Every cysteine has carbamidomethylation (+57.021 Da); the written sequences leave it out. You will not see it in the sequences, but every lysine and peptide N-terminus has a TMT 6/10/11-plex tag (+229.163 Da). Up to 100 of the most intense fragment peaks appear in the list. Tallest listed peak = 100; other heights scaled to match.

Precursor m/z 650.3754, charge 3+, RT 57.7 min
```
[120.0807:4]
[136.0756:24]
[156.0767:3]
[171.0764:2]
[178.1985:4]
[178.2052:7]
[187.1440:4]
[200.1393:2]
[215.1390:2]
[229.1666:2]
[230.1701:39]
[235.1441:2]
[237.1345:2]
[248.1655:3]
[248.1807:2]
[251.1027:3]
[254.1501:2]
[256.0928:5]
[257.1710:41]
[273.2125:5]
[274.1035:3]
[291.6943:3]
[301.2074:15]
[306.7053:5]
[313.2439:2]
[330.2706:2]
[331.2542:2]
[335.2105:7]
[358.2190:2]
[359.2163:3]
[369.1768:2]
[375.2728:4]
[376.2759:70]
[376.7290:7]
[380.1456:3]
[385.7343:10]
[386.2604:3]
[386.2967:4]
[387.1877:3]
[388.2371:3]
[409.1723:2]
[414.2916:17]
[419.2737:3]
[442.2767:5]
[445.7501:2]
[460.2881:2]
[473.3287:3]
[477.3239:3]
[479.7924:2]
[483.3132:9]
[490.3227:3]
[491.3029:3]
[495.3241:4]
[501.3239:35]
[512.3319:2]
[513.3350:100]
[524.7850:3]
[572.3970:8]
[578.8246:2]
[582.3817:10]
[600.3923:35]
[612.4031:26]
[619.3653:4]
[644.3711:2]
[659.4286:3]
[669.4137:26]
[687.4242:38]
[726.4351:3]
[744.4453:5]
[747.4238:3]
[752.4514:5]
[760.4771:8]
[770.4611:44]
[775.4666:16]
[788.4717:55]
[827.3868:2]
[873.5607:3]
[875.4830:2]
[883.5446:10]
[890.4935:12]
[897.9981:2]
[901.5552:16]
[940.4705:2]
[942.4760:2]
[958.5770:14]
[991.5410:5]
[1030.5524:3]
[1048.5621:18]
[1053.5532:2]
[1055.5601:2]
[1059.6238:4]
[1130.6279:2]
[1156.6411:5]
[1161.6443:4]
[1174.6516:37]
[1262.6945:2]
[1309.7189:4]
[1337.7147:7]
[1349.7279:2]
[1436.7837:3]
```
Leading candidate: AISVSTLGTDYVHK
Est. probability: 0.99
Could also be: none
Modified residues: only the fixed ones
Formula: C82[13C]8H147N19[15N]2O26
Cleavages seen: 13 of 13
Protein: Glutaminase liver isoform, mitochondrial (Gls2, Q571F8)
Protein positions: 227-240
Termini: one end was not made by the enzyme
Order not fixed by the main ion series: none
Peak assignments: 376.2759 y1, 513.3350 y2, 257.1710 y2(2+), 612.4031 y3, 306.7053 y3(2+), 775.4666 y4, 388.2371 y4(2+), 890.4935 y5, 445.7501 y5(2+), 991.5410 y6, 1048.5621 y7, 524.7850 y7(2+), 1161.6443 y8, 1262.6945 y9, 1349.7279 y10, 301.2074 b1, 414.2916 b2, 501.3239 b3, 600.3923 b4, 687.4242 b5, 788.4717 b6, 901.5552 b7, 958.5770 b8, 1059.6238 b9, 1174.6516 b10, 1337.7147 b11, 1436.7837 b12, 495.3241 y2-H2O, 1030.5524 y7-H2O, 483.3132 b3-H2O, 582.3817 b4-H2O, 669.4137 b5-H2O, 770.4611 b6-H2O, 883.5446 b7-H2O, 1156.6411 b10-H2O, 273.2125 a1, 386.2967 a2, 473.3287 a3, 572.3970 a4, 659.4286 a5, 760.4771 a6, 873.5607 a7, 1309.7189 a11, 644.3711 prec-H2O(3+), 187.1440 int TL-CO, 215.1390 int TL, 237.1345 int VH, 256.0928 int GTD-H2O, 274.1035 int GTD, 380.1456 int TDY, 387.1877 int LGTD, 136.0756 imm Y, 230.1701 whole tag

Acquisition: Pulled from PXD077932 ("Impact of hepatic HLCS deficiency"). Sample source (organism): Mus musculus. Sample details: run type: fraction series; material: liver; genotype: Hlcs floxed; time: 24 h fasted; tmt mix: eGFP-injected control and iCre-injected Hlcs liver knockout; fraction: 8. The proteins were cleaved with trypsin. Recorded with HCD fragmentation (instrument: Orbitrap Fusion Lumos).